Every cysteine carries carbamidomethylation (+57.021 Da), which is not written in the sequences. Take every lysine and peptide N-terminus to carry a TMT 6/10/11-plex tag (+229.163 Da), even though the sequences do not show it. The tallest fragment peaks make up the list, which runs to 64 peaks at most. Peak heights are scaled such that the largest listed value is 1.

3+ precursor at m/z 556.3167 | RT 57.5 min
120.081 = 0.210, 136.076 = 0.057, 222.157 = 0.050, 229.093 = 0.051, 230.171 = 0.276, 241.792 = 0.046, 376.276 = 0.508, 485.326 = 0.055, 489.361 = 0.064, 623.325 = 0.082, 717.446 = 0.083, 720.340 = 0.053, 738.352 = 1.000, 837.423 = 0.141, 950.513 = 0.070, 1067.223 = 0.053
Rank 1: TYEDVLNNIK
Est. probability: 0.99
Formula: C69[13C]8H125N15[15N]2O23
Calculated monoisotopic mass: 1665.9343 Da
Mass error: -3.6 ppm
Matched intensity: 85%
Backbone bonds with an ion: 6 of 9
From protein: Sulfurtransferase (mpst, A4QP04)
Location: 163-172
Neutral mass: 1665.928 Da
Assignments: 376.276 y1, 489.361 y2, 717.446 y4, 623.325 b3, 738.352 b4, 837.423 b5, 950.513 b6, 720.340 b4-18, 229.093 internal NN, 136.076 immonium Y, 230.171 whole tag

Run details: Source organism: Danio rerio. Sample details: material: liver; time: 21 days exposure. Digested with trypsin. Acquired on Q Exactive.